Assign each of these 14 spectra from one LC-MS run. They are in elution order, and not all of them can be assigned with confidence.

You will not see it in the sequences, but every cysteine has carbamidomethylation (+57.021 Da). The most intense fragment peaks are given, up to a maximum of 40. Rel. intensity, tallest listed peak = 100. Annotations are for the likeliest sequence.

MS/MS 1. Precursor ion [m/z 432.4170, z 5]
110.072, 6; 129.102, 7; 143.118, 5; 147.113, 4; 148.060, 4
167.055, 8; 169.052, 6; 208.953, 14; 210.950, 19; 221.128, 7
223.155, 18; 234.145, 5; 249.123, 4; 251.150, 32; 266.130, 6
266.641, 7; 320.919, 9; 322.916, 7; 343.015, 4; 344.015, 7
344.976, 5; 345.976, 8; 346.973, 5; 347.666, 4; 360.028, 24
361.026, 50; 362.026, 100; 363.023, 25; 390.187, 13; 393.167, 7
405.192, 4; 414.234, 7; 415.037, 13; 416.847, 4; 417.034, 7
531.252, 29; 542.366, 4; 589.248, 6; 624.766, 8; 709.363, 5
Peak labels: 110.07 (imm H); 129.10 (y1-H2O); 147.11 (y1); 393.17 (b12 3+); 416.85 (b13 3+); 542.37 (y5); 589.25 (b12 2+); 624.77 (b13 2+)
Best hit: HAGHGDHDHAAAAAAPEGPIKK
ID confidence: about even

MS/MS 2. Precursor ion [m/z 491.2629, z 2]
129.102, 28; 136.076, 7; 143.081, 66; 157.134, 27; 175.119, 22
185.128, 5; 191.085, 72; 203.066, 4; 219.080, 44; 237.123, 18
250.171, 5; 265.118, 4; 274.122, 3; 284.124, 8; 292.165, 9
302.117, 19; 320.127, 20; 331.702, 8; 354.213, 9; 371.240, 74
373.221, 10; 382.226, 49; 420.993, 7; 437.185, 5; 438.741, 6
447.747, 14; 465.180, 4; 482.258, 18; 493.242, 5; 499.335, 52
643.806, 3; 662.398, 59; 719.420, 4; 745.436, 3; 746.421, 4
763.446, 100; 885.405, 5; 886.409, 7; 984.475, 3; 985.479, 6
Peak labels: 136.08 (imm Y); 175.12 (y1); 191.09 (a2); 219.08 (b2); 237.12 (internal-TY-CO); 250.17 (y4 2+); 265.12 (internal-TY); 292.17 (internal-YK); 302.12 (b3-H2O); 320.13 (b3); 331.70 (y5 2+); 354.21 (y3-NH3); 371.24 (y3); 373.22 (y6-H2O 2+); 382.23 (y6 2+); 438.74 (y7-H2O 2+); 447.75 (y7 2+); 465.18 (b4-H2O); 482.26 (prec-H2O 2+); 499.34 (y4); 662.40 (y5); 745.44 (y6-H2O); 746.42 (y6-NH3); 763.45 (y6)
Best hit: SMTYKPVR
ID confidence: almost certain

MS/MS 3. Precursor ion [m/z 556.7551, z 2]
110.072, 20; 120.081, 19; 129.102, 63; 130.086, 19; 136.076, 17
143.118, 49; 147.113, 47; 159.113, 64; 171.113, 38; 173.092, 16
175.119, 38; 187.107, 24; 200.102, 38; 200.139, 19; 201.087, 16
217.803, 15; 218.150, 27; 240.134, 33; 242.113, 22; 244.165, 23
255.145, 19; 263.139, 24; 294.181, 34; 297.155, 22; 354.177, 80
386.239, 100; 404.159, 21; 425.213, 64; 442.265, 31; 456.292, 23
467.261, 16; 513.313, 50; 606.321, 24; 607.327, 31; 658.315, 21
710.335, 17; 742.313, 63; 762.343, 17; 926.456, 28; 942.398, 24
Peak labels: 129.10 (y1-H2O); 130.09 (y1-NH3); 136.08 (imm Y); 143.12 (a2); 147.11 (y1); 171.11 (b2); 742.31 (y6); 942.40 (y8)
Best hit: GLAESQGCYK
ID confidence: about even

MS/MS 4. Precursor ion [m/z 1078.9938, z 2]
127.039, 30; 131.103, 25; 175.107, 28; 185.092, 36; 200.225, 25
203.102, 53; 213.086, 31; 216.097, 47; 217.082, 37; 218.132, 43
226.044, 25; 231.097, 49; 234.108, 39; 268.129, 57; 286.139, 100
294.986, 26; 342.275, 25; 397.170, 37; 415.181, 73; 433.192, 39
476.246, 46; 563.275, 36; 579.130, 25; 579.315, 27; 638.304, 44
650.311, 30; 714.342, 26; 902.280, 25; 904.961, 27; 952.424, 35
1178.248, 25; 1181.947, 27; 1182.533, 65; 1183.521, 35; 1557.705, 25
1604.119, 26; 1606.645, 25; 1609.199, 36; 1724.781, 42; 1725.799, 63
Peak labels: 175.11 (a2); 185.09 (b2-H2O); 203.10 (b2); 213.09 (internal-TE-H2O); 216.10 (y2-H2O); 217.08 (y2-NH3); 231.10 (internal-TE); 234.11 (y2); 286.14 (b3-H2O); 415.18 (b4-H2O); 433.19 (b4); 476.25 (y3); 563.28 (y4); 650.31 (y5); 952.42 (y8); 1182.53 (y10); 1724.78 (y16)
Best hit: TTTEPASSSITENSTSSK(gg)QS
ID confidence: highly likely

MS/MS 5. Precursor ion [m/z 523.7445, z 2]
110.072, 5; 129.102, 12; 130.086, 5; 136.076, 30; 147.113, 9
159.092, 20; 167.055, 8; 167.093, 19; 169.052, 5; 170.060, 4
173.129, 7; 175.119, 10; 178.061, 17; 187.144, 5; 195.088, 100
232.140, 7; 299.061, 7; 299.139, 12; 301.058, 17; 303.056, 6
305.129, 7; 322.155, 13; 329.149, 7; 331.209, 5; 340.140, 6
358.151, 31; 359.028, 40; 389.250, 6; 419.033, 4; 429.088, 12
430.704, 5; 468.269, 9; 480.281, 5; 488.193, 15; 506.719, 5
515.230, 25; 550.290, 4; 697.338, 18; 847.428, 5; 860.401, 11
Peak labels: 110.07 (imm H); 136.08 (imm Y); 159.09 (imm W); 175.12 (y1); 232.14 (y2); 322.16 (a2); 331.21 (y3); 430.70 (y7 2+); 468.27 (y4); 515.23 (prec-NH3 2+); 697.34 (y6); 860.40 (y7)
Best hit: WYNDHVGR
ID confidence: almost certain

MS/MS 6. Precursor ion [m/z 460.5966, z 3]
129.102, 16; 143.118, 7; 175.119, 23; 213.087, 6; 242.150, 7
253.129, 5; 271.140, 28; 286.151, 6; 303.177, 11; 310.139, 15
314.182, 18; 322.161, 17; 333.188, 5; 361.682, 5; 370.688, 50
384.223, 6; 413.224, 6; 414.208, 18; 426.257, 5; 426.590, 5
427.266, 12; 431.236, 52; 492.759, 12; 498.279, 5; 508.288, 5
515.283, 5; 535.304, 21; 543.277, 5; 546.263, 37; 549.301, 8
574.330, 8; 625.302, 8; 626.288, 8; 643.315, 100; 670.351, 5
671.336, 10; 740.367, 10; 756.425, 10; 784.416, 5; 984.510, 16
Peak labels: 175.12 (y1); 333.19 (y3); 427.27 (b3); 574.33 (y6)
Best hit: LAK(gg)HLEGALASR
ID confidence: less likely

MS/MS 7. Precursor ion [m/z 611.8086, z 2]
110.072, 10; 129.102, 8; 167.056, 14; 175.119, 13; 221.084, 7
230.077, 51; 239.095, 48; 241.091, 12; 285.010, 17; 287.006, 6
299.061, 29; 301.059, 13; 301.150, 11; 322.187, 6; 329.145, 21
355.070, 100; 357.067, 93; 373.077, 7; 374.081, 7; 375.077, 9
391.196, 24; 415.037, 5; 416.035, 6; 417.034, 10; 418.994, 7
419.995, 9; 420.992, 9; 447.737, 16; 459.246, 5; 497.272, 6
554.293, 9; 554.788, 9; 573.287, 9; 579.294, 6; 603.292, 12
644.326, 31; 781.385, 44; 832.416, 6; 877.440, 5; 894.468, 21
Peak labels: 110.07 (imm H); 175.12 (y1); 230.08 (b2); 301.15 (a3); 322.19 (y2); 329.15 (b3); 391.20 (y6 2+); 447.74 (y7 2+); 459.25 (y3); 497.27 (y8 2+); 554.29 (y9 2+); 573.29 (y4); 603.29 (prec-NH3 2+); 644.33 (y5); 781.39 (y6); 877.44 (y7-NH3); 894.47 (y7)
Best hit: N(deam)NVLHANHFR
ID confidence: more likely than not
Other contenders: NN(deam)VLHANHFR - less likely
These differ only in where the modification sits.

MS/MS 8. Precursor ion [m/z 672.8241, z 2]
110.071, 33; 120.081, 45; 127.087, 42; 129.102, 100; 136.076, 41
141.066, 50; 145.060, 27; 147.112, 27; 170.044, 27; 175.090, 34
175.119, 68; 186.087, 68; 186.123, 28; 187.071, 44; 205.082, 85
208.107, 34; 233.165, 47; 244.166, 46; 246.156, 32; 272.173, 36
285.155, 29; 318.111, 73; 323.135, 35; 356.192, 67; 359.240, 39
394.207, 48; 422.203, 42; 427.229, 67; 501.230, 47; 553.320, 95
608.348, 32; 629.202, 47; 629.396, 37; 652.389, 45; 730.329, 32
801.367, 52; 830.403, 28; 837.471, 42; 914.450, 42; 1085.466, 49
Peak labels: 110.07 (imm H); 129.10 (y1-H2O); 147.11 (y1); 175.09 (a2); 318.11 (b3); 730.33 (y6); 801.37 (y7); 914.45 (y8)
Best hit: AMDILACHQASK
ID confidence: highly likely

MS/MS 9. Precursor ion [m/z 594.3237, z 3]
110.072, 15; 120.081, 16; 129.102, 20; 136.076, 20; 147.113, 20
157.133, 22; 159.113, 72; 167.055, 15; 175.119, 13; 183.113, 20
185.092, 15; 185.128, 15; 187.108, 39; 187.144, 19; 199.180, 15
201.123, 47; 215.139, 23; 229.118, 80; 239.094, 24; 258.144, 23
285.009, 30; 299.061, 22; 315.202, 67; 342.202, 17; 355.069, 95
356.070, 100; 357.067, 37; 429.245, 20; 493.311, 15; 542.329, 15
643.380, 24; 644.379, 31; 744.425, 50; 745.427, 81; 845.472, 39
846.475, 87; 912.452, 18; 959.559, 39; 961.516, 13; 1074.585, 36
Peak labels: 110.07 (imm H); 129.10 (y1-H2O); 147.11 (y1); 159.11 (a2); 187.11 (b2); 258.14 (b3); 429.25 (y3-NH3); 912.45 (y7)
Best hit: SVALALNTVVDDHK(gg)GK
ID confidence: more likely than not

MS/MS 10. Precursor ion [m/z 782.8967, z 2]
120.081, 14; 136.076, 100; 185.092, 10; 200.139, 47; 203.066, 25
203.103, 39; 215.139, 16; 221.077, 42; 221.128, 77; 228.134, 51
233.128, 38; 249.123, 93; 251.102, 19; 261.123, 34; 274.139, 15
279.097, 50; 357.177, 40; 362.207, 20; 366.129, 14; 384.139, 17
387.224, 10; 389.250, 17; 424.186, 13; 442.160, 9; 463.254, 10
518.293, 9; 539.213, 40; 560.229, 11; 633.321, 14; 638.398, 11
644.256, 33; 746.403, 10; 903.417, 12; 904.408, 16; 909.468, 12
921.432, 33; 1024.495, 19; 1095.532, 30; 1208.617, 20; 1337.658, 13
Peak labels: 136.08 (imm Y); 200.14 (a2); 228.13 (b2); 357.18 (b3); 389.25 (y2); 518.29 (y3); 633.32 (y4); 746.40 (y5); 909.47 (y6); 1024.50 (y7); 1095.53 (y8); 1208.62 (y9); 1337.66 (y10)
Best hit: NLELADYIDEK(gg)K
ID confidence: highly likely
Other contenders: NLELADYIDEKK(gg) - less likely
These differ only in where the modification sits.

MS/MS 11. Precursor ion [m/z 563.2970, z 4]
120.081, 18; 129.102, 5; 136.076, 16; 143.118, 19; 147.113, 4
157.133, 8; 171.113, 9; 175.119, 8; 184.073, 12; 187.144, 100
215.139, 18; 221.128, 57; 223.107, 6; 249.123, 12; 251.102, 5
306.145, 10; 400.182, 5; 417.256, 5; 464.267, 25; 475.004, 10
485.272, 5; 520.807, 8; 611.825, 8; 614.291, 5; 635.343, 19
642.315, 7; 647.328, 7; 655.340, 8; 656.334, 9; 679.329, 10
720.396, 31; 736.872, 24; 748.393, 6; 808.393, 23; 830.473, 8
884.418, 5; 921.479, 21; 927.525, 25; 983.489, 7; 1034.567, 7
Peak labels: 129.10 (y1-H2O); 143.12 (a2); 147.11 (y1); 171.11 (b2); 642.32 (b7); 647.33 (y10-H2O 2+); 656.33 (y10 2+); 748.39 (y12 2+); 884.42 (y6); 983.49 (y7)
Best hit: AVDPSTALALNTIVDDHK(gg)QK
ID confidence: highly likely

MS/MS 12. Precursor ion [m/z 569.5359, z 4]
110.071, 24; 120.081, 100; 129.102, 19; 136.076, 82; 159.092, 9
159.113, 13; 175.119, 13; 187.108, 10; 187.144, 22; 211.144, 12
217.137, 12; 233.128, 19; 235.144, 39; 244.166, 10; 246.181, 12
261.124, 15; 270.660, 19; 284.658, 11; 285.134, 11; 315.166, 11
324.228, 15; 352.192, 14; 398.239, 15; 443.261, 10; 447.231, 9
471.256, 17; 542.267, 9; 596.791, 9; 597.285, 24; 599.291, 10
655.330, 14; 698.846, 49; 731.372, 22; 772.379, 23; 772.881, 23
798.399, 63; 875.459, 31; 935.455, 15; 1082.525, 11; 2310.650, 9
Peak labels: 110.07 (imm H); 120.08 (imm F); 129.10 (y1-H2O); 136.08 (imm Y); 159.11 (internal-SV-CO); 187.11 (internal-SV); 211.14 (internal-LP); 233.13 (internal-PY-CO); 244.17 (y2); 261.12 (internal-PY); 284.66 (b6 2+); 285.13 (internal-FH); 315.17 (internal-SVQ); 398.24 (y4); 443.26 (a5); 471.26 (b5); 596.79 (y11-H2O 2+); 597.29 (b16 3+); 655.33 (y12 2+); 698.85 (y13 2+); 731.37 (b7); 772.38 (y14 2+); 772.88 (y14 2+ isotope); 798.40 (y8); 935.46 (y9); 1082.53 (y10)
Best hit: GKDGLPYFSVQFHPESSPGPK selected as M+1
ID confidence: almost certain

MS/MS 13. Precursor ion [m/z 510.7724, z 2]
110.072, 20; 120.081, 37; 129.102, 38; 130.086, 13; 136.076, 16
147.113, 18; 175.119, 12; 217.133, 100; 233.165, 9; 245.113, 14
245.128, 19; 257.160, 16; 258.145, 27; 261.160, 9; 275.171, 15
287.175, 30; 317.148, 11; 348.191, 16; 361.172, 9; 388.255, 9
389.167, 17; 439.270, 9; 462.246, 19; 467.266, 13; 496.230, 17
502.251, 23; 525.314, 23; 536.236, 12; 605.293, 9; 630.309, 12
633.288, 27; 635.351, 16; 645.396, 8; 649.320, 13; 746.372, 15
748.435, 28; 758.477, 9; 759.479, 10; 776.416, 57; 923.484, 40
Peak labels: 110.07 (imm H); 120.08 (imm F); 129.10 (y1-H2O); 130.09 (y1-NH3); 147.11 (y1); 217.13 (a2); 245.13 (b2); 257.16 (y2-H2O); 258.15 (y2-NH3); 275.17 (y2); 317.15 (b6 2+); 388.26 (y3); 389.17 (internal-GGHH); 462.25 (y8 2+); 496.23 (b5); 525.31 (y4); 605.29 (a6); 633.29 (b6); 746.37 (b7); 776.42 (y7); 923.48 (y8)
Best hit: PFGGHHIQK
ID confidence: almost certain

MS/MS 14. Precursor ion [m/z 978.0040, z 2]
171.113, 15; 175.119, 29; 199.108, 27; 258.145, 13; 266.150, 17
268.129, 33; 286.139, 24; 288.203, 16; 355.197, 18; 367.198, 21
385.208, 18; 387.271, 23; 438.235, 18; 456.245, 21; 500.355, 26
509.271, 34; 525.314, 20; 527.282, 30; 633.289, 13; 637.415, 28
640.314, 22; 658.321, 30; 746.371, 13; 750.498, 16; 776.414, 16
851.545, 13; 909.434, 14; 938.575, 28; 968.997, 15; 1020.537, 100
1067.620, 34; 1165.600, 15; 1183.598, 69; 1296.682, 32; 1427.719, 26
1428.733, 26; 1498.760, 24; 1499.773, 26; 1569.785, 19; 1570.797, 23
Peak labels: 171.11 (a2); 199.11 (b2); 258.15 (a3); 268.13 (b3-H2O); 286.14 (b3); 355.20 (internal-PSVA); 367.20 (b4-H2O); 385.21 (b4); 438.24 (b5-H2O); 456.25 (b5); 509.27 (b6-H2O); 525.31 (y4); 527.28 (b6); 633.29 (internal-PFGGHH); 640.31 (b7-H2O); 658.32 (b7); 776.41 (y7); 969.00 (prec-NH3 2+); 1020.54 (y9); 1183.60 (y10); 1296.68 (y11); 1427.72 (y12); 1428.73 (y12 isotope); 1498.76 (y13); 1499.77 (y13 isotope); 1569.79 (y14); 1570.80 (y14 isotope)
Best hit: TPSVAAMIYPFGGHHIQK selected as M+1
ID confidence: almost certain

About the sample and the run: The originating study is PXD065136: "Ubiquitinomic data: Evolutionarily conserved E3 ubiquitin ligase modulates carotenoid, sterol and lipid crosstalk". Taxonomy: Phaffia rhodozyma. The sample: strain: CBS 6938; genotype: wild type; material: cells; time: 12 h culture; extract: K-ε-GG ubiquitin remnant peptide enrichment. Cleavage enzyme: trypsin. How were the spectra acquired? On Q Exactive HF-X, using HCD.